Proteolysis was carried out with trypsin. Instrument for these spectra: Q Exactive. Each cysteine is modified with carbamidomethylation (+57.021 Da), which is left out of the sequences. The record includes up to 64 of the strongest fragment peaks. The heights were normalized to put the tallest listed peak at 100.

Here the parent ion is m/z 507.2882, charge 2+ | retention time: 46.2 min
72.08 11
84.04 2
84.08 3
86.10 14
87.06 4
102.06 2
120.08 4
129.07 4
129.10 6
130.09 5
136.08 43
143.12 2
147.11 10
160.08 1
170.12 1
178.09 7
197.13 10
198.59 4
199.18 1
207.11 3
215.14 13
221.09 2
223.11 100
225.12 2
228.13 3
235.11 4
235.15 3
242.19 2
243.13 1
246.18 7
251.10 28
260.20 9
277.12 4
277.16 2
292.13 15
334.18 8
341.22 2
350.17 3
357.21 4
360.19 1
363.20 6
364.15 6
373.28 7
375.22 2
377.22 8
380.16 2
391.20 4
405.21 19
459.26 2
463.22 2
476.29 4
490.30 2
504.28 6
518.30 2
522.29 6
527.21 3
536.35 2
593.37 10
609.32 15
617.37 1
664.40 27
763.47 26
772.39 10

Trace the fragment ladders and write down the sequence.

Converting the precursor at m/z 507.2882 (2+) to neutral mass gives 1012.562 Da.

y ladder, read from the C-terminal end, beginning with water plus a proton (19.018):
y1 147.11: +128.09 = K
y2 260.20: +113.09 = L/I
y3 373.28: +113.08 = L/I
y4 536.35: +163.07 = Y
y5 593.37: +57.02 = G
y6 664.40: +71.03 = A
y7 763.47: +99.07 = V
The gap from the last y ion to the whole peptide (MH+) is 250.10, which corresponds to tentatively S + Y, order unknown

Reading from the N-terminal end, the b series starts at a proton (1.007):
b2 251.10: +250.09 = tentatively S + Y, order unknown
b3 350.17: +99.07 = V

These singly charged ions give only part of the sequence: <gap 250.09>VAGYLLK. I and L are not distinguished.

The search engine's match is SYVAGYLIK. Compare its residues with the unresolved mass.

250.09 = SY (calculated 250.095)
The whole peptide comes to 1012.559 Da, against 1012.562 measured.

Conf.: almost certain
Fragment ions: a2 (223.11); imm. Y (136.08); b2 (251.10); y6 (664.40); y7 (763.47); internal AGYL (405.21); internal AGY (292.13); imm. L/I (86.10); imm. V (72.08); y5 (593.37); y1 (147.11); y2 (260.20); internal YVA (334.18); y3 (373.28); y1-H2O (129.10); y1-NH3 (130.09); internal YVAG (391.20); internal AG (129.07); internal VAG (228.13); imm. K-NH3 (84.08); b3 (350.17); internal GY (221.09); internal YL (277.16); y4 (536.35); y2-H2O (242.19)
Looks chimeric with: EIYSFEVK, charge 2, m/z 507.76; its peaks: b2 (243.13); y2 (246.18); y3 (375.22); y4 (522.29); y5 (609.32); y6 (772.39)